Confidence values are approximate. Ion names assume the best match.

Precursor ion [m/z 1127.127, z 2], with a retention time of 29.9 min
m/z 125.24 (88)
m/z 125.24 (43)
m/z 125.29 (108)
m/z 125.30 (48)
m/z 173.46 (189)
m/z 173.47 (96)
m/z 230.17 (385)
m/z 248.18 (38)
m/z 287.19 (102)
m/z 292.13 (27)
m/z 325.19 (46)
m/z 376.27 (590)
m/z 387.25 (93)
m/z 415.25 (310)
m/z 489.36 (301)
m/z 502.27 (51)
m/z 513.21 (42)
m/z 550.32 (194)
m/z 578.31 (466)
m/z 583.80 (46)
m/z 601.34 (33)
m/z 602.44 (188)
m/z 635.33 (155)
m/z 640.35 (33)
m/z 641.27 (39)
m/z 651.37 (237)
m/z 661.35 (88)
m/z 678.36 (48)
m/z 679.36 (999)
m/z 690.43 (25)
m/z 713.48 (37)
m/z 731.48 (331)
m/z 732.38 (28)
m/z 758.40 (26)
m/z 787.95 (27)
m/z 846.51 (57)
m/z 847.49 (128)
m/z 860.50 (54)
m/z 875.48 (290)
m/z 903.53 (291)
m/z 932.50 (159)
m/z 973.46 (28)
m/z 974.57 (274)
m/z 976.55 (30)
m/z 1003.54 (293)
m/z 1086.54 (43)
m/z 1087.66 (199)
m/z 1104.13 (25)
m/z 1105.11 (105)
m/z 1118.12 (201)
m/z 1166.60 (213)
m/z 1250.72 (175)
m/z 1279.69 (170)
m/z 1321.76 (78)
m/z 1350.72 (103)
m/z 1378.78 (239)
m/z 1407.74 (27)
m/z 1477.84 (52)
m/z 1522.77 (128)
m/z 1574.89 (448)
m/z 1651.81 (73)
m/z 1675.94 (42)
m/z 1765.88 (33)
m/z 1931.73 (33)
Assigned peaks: {"376.27": "y1", "489.36": "y2", "602.44": "y3", "731.48": "y4", "846.51": "y5", "903.53": "y6", "974.57": "y7", "1087.66": "y8", "1250.72": "y9", "1321.76": "y10", "1378.78": "y11", "1477.84": "y12", "1574.89": "y13", "787.95": "y13^2", "1675.94": "y14", "287.19": "b1", "415.25": "b2", "578.31": "b3", "679.36": "b4", "875.48": "b6", "932.50": "b7", "1003.54": "b8", "1166.60": "b9", "1279.69": "b10", "1350.72": "b11", "1407.74": "b12", "1522.77": "b13", "1651.81": "b14", "713.48": "y4-H2O", "661.35": "b4-H2O", "758.40": "b5-H2O", "387.25": "a2", "550.32": "a3", "651.37": "a4", "847.49": "a6", "1118.12": "prec-H2O^2", "292.13": "internal-QY", "325.19": "internal-PVGA", "230.17": "tag ion"}
Potential peptides: {"(tmt)-GQYTPVGAYLAGDEIIK(tmt)": "99%"}
PTMs: a TMT 6/10/11-plex tag on the N-terminus and a TMT 6/10/11-plex tag on K17 | Molecular formula: C98[13C]8H167N21[15N]2O30 | Calculated monoisotopic mass: 2252.2458 Da | Matched intensity: 85% | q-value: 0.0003 | Protein: Pyruvate carboxylase (CTHT_0073000, G0SHQ5) | Location: 91-107 | Organism: Chaetomium thermophilum | Observed mass: 2252.239 Da | Residues whose order the peaks leave open: none

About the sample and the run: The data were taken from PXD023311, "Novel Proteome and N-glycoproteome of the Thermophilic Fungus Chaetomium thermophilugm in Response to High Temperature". The biological source of the sample is Thermochaetoides thermophila. Conditions of this sample: strain: CGMCC 3.17990; material: mycelium; medium: CCM medium; time: 3 days growth; temperature: 30, 50 and 55 °C mixed in one TMT set; fraction: 4. The digest was prepared with trypsin. Instrument and fragmentation method: Q Exactive Plus, HCD.